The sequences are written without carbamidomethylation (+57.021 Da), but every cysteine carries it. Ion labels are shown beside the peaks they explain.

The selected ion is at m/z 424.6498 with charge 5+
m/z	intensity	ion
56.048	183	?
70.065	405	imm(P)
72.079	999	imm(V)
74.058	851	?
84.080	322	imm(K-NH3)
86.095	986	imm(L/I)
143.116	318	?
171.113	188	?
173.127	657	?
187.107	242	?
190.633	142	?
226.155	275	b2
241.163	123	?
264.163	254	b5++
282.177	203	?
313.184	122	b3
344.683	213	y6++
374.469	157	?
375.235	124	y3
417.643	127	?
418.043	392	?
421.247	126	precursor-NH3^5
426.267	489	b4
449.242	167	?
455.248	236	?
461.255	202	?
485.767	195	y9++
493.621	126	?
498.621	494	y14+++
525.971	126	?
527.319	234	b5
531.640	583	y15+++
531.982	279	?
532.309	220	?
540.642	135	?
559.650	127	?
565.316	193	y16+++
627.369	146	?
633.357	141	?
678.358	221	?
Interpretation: KPSITVIQGPKPGKPTDLSR (prob. 90%)
Molecular formula: C94H163N27O28
Calculated monoisotopic mass: 2118.2161 Da
Precursor mass error: -1.6 ppm
Intensity explained: 51%
Bonds covered: 8 of 19
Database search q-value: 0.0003
From protein: Clathrin light chain (L484_012108, W9RNL7)
Protein positions: 226-245

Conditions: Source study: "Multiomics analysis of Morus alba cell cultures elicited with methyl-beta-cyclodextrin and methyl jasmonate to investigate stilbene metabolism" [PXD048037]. Sample from Morus alba. The digestion used trypsin. Mass spectrometer: 6550 iFunnel Q-TOF LC/MS. Fragmentation method: CID.